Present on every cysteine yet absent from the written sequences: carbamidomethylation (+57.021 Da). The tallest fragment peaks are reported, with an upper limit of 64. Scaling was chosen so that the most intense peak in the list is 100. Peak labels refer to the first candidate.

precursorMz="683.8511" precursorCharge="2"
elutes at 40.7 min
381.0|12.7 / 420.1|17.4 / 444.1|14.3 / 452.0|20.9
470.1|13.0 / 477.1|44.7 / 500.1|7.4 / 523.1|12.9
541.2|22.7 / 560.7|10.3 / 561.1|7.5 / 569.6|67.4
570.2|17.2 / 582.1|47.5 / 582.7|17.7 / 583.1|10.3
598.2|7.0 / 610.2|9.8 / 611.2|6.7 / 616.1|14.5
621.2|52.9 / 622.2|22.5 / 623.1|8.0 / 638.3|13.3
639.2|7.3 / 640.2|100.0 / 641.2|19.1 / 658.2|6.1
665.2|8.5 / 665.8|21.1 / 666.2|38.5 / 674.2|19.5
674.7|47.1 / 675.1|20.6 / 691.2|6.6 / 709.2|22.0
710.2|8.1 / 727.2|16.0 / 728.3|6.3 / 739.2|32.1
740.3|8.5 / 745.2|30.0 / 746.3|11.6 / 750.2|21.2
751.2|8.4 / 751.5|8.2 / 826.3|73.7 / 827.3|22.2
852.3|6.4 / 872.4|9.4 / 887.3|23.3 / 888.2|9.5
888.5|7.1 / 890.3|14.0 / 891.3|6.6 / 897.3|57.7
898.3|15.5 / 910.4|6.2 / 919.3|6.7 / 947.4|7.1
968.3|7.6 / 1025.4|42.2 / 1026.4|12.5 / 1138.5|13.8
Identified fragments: 420.1: y(4), 477.1: y(5), 640.2: y(6), 739.2: y(7), 826.3: y(8), 897.3: y(9), 968.3: y(10), 1025.4: y(11), 1138.5: y(12), 569.6: y(12)(2+), 470.1: b(5), 541.2: b(6), 727.2: b(8), 890.3: b(9), 947.4: b(10), 523.1: b(6)-H2O, 610.2: b(7)-H2O, 709.2: b(8)-H2O, 872.4: b(9)-H2O, 674.7: parent-H2O(2+), 641.2: y(6) M+1, 710.2: b(8)-H2O M+1, 728.3: b(8) M+1, 740.3: y(7) M+1, 827.3: y(8) M+1, 891.3: b(9) M+1, 898.3: y(9) M+1, 1026.4: y(11) M+1
Peptide candidates: {"EVIGAASVYGGTSR": 0.99}
Theoretical neutral mass: 1365.6888 Da; Error: -0.9 ppm; Explained intensity: 57%; Bonds covered: 9 of 13; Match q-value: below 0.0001; Measured neutral mass: 1365.688 Da

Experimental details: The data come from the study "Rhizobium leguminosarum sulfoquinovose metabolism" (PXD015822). organism=Rhizobium cf. leguminosarum. Sample details: material: whole cell lysate; treatment: sulfoquinovose. Digestion was done with trypsin. How were the spectra acquired? On LTQ Orbitrap Elite, using CID. Fragments were measured at unit resolution, so match them within 0.5 m/z.